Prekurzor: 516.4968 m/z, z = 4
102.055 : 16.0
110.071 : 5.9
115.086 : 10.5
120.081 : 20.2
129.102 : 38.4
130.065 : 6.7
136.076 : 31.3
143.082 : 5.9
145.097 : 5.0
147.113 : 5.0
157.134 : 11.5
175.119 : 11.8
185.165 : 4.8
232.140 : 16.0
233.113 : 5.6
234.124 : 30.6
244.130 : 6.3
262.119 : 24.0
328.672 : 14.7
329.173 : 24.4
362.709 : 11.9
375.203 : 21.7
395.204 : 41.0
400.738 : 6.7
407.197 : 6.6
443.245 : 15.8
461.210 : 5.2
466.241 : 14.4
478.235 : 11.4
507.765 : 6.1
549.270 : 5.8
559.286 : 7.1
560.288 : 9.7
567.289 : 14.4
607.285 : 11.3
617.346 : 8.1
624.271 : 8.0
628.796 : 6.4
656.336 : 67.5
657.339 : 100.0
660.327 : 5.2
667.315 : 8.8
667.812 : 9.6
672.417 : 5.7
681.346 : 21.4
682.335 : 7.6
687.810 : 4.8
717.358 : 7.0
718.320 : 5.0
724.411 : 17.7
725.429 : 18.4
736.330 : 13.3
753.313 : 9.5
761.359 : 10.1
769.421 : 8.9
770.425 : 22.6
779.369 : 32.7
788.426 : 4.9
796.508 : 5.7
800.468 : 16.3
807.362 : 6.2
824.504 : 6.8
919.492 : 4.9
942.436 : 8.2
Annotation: y1 +R at 175.119; y2 +G at 232.140; y3 +Y at 395.204; y4 +A at 466.241; y5 +T at 567.289; y7 +PD at 779.369; y8 +Y at 942.436; y11++ +ADK at 628.796; b4 at 607.285; b5 +E at 736.330; b6 +A at 807.362; y7-H2O at 761.359; b5-H2O at 718.320; E immonium at 102.055; Y immonium at 136.076
Top hit: KYWEEAADKYPDTAYGR [0.99]
PTMs: none
Mass error: +7.2 ppm
Protein's organism: Akkermansia muciniphila
Order taken from the database: K1-E4, A7-K9, P11-D12
Probable co-eluting peptide: NFLPPESAR, 2+, precursor 515.77. Ions: b2 at 262.119; b3 at 375.203; y5 at 559.286; y6 at 656.336; y7 at 769.421

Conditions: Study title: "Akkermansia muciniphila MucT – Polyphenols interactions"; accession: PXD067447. The biological material was derived from Akkermansia muciniphila ATCC BAA-835. Conditions of this sample: strain: MucT (ATCC BAA-835); material: cells; medium: basal medium; treatment: vehicle control; time: 21 h. Proteolysis was carried out with trypsin. Mass spectrometer Orbitrap Exploris 480, fragmentation HCD.